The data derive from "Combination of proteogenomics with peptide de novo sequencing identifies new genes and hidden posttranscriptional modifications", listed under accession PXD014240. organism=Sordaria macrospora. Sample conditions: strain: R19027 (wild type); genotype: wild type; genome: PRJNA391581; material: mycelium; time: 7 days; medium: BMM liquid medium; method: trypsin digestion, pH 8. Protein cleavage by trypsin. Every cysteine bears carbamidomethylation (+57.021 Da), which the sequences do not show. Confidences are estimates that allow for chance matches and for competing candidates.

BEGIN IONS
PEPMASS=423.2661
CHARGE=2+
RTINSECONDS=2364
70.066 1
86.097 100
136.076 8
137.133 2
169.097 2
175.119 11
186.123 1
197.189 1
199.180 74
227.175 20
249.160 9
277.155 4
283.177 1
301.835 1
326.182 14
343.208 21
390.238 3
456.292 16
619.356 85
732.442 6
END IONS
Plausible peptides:
1. IIYLPAR - very strong, 99%
Modified residues: none | Formula: C41H68N10O9 | Cleavages seen: 5 of 6
Interpreted peaks: 70.066 (imm P), 86.097 (imm L/I), 136.076 (imm Y), 169.097 (internal-PA), 175.119 (y(1)), 199.180 (a(2)), 227.175 (b(2)), 249.160 (internal-IY-CO), 277.155 (internal-IY), 326.182 (y(3)-NH3), 343.208 (y(3)), 390.238 (b(3)), 456.292 (y(4)), 619.356 (y(5)), 732.442 (y(6))